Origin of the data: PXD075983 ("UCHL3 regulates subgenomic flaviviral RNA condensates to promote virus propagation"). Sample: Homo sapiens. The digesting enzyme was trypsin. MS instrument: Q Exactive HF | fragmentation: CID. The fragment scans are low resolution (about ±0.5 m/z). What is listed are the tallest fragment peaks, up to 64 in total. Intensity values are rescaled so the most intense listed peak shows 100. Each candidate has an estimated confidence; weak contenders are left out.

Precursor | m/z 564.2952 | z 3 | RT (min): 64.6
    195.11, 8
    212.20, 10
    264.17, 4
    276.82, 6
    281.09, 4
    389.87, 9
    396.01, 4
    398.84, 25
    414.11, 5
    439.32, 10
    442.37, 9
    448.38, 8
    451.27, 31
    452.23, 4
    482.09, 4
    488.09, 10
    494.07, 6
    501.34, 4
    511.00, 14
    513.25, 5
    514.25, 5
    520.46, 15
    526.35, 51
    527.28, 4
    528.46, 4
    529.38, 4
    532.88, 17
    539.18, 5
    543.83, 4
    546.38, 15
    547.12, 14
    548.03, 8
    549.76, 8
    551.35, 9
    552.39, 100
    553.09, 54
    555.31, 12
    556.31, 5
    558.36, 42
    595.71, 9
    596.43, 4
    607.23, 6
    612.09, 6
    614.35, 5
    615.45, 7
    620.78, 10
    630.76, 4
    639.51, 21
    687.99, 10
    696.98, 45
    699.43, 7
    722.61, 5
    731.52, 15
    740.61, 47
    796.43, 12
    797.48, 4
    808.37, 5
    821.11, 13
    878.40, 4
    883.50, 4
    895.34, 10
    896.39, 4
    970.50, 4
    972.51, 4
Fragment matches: 451.27 is y(1), 552.39 is y(2), 699.43 is y(3), 796.43 is y(4), 398.84 is y(4)²⁺, 883.50 is y(5), 442.37 is y(5)²⁺, 511.00 is y(6)²⁺, 595.71 is y(8)²⁺, 639.51 is y(9)²⁺, 696.98 is y(10)²⁺, 740.61 is y(11)²⁺, 526.35 is y(12)³⁺, 212.20 is b(2), 414.11 is b(4), 808.37 is b(8), 895.34 is b(9), 448.38 is b(9)²⁺, 620.78 is b(12)²⁺, 551.35 is y(7)-H2O²⁺, 687.99 is y(10)-H2O²⁺, 731.52 is y(11)-H2O²⁺, 195.11 is b(2)-NH3, 281.09 is b(3)-H2O, 439.32 is b(9)-H2O²⁺, 558.36 is prec-H2O³⁺, 452.23 is y(1)+i, 797.48 is y(4)+i, 896.39 is b(9)+i
Possible identities:
1. NPSDSAVHSPFTK[TMTpro] - 99%
Modified residues: a TMTpro tag on K13
Chemical formula: C68[13C]7H116N18[15N]2O24
Theoretical neutral mass: 1689.8647 Da
Precursor error: -0.5 ppm
Bonds covered: 11 of 12
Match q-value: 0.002
Organism: Homo sapiens
Precursor neutral mass: 1689.864 Da
Stretches of unproven order: A6-V7